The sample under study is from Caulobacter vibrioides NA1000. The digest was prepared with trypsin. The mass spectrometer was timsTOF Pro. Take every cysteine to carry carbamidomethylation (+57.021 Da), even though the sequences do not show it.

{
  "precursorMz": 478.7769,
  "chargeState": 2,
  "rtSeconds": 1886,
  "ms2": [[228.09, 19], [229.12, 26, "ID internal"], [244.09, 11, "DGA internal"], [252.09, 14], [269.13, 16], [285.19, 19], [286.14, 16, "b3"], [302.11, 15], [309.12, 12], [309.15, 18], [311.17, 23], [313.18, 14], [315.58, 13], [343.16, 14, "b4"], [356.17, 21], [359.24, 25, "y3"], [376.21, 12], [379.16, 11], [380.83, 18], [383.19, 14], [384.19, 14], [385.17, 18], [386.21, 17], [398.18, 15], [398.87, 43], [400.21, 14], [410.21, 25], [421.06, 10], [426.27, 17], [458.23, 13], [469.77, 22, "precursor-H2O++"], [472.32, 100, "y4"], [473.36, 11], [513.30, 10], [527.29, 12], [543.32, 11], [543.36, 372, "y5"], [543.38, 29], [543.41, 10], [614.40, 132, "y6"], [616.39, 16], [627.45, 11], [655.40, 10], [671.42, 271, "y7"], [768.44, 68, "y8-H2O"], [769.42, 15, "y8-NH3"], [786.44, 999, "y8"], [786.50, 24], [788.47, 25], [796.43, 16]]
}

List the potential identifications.
#1 GIDGAALLAR (0.99)

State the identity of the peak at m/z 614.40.
That peak, m/z 614.40, is y6: the last 6 residues (AALLAR), charge 1+.

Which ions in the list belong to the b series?
b3 and b4.